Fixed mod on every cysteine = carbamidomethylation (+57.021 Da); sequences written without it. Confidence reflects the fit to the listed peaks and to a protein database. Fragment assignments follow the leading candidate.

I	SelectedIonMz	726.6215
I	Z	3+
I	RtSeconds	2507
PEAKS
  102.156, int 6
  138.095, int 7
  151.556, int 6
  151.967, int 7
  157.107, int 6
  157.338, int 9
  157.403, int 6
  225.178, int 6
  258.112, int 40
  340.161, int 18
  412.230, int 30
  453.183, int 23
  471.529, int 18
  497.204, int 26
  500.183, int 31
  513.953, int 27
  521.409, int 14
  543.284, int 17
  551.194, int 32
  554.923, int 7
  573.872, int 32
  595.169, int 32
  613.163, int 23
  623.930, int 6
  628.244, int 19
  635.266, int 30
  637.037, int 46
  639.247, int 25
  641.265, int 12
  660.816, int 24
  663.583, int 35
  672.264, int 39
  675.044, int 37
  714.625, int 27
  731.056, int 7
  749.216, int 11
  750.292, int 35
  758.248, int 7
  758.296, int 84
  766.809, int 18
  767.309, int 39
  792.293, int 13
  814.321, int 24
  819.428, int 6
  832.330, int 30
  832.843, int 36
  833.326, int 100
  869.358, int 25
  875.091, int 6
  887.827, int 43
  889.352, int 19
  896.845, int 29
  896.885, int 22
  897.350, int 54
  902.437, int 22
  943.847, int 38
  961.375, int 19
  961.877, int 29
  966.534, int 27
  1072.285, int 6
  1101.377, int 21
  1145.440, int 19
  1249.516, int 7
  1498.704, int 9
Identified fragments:
412.230 → y3
902.437 → y7
1145.440 → y8
766.809 → y11++
832.330 → y12++
896.845 → y13++
258.112 → b2
758.296 → y11-NH3++
887.827 → y13-H2O++
497.204 → b4-H2O
628.244 → b5-H2O
897.350 → y13++ isotope
Best match: EQQEMQQMY(ph)DMIMQHK, probable, 90%
Formula: C86H137N24O32PS4
Theoretical neutral mass: 2176.8451 Da
Mass error: -1.1 ppm
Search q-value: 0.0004
Measured neutral mass: 2176.843 Da
Stretches of unproven order: E1-Q2, Q6-M8, D10-M13, Q14-K16

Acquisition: Organism: Homo sapiens. Sample conditions: strain: HEK293T; material: cell lysate; extract: TiO2 phosphopeptide enrichment. Proteins were cut into peptides with trypsin.